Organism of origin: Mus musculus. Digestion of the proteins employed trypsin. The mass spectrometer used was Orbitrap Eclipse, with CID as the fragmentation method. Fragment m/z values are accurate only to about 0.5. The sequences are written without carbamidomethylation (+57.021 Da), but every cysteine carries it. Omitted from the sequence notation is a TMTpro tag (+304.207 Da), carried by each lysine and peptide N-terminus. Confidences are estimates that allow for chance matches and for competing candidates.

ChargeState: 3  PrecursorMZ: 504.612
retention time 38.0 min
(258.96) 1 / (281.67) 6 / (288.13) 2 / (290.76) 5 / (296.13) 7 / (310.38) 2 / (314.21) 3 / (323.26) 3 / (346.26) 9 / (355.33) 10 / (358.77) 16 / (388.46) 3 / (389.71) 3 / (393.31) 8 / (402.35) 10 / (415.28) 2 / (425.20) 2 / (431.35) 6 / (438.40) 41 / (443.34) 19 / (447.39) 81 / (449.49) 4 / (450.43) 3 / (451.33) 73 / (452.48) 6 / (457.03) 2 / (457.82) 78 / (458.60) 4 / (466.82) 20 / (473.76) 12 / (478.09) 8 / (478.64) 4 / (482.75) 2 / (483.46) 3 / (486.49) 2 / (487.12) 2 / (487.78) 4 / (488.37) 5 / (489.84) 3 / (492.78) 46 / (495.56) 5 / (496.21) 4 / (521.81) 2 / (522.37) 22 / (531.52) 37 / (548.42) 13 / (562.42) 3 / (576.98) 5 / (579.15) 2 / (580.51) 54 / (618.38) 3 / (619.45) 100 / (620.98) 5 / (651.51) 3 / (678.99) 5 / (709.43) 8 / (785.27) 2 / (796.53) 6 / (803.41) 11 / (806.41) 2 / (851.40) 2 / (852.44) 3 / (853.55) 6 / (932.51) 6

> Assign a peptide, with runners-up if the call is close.
AGDAPSEEK
Certainty: confident, 99%
Not ruled out: nothing close

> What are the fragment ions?
619.45 b4; 447.39 y5²⁺; 457.82 b7-H2O²⁺; 451.33 y1; 580.51 y2; 438.40 y5-H2O²⁺; 531.52 b8²⁺; 522.37 b8-H2O²⁺; 466.82 b7²⁺; 358.77 b5²⁺; 548.42 b3; 473.76 y6-H2O²⁺; 803.41 b6; 355.33 y3²⁺; 402.35 b6²⁺; 709.43 y3; 393.31 b6-H2O²⁺; 452.48 y1 isotope; 796.53 y4; 932.51 b7; 290.76 y2²⁺; 562.42 y2-H2O; 482.75 y6²⁺

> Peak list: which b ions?
b3, b4, b5, b6, b7 and b8.